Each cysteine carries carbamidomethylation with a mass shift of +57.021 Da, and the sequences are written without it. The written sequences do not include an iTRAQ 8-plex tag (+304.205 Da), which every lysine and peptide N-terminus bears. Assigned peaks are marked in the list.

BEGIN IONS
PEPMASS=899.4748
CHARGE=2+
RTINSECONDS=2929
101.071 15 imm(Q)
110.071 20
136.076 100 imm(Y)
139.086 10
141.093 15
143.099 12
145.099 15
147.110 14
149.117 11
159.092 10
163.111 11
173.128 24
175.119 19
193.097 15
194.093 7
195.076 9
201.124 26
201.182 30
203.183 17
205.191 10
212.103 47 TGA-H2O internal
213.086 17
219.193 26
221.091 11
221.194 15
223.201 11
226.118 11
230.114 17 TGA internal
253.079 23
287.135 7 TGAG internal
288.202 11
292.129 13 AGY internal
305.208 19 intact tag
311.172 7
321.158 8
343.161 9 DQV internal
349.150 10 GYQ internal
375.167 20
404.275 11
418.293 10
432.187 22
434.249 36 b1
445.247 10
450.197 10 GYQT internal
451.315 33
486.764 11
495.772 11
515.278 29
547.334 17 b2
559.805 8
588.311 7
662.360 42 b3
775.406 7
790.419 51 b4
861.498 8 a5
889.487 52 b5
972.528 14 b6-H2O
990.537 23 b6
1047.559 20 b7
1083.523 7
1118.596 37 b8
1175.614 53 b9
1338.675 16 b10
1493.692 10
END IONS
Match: ELDQVTGAGYQTVL (99%)
Modifications: only the fixed ones | Chemical formula: C72[13C]7H128N19[15N]O27 | Calculated mass: 1796.9463 Da | Cleavages seen: 10 of 13 | From protein: beta-N-acetylhexosaminidase (C7M84_017251, A0A423SKW6) | Position in protein: 403-416 | Species: Penaeus vannamei | Termini: one end was not made by the enzyme

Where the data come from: Organism(s): Penaeus vannamei. Experimental condition: material: hepatopancreas; treatment: white spot syndrome virus infection; time: 12 h post infection. Proteins were cut into peptides with trypsin. The instrument in this experiment was Q Exactive HF.